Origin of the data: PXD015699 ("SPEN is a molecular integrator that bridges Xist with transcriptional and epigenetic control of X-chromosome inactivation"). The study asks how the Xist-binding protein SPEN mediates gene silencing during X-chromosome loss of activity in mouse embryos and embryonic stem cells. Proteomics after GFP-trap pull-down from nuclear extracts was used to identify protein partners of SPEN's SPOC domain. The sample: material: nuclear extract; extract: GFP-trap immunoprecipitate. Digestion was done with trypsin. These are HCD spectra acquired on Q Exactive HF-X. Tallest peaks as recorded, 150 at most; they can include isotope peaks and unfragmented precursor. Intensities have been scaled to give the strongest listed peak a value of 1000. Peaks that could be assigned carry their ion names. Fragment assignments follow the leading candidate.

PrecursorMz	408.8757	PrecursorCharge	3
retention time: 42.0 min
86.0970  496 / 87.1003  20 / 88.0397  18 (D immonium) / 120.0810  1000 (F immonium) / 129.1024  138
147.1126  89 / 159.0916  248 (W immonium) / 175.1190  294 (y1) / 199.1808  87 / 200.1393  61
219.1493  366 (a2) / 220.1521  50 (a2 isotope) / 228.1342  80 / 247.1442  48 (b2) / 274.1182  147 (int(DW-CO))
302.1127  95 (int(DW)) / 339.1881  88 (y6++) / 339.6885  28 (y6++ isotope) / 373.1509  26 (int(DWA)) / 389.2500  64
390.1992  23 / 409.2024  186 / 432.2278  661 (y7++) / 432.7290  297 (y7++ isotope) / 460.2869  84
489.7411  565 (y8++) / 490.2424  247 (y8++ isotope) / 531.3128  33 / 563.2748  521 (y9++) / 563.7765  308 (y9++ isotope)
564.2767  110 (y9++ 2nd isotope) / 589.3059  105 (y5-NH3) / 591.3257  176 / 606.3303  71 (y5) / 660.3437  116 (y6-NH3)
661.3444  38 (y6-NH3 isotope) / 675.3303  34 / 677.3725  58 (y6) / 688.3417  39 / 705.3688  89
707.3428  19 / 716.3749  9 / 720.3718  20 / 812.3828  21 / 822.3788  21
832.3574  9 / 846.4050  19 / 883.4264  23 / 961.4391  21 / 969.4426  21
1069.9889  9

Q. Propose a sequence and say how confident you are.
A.
* VFDWASTSRR: near certain

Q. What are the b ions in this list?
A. b2.

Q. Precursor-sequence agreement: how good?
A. Since the calculated m/z is 408.8755, the error works out to +0.4 ppm.

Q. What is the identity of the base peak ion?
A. The annotation at m/z 120.0810 is F immonium, which stands for the immonium ion of phenylalanine.

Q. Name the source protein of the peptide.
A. ATPase family AAA domain-containing protein 3A (Atad3a, Q925I1), residues 394 to 403.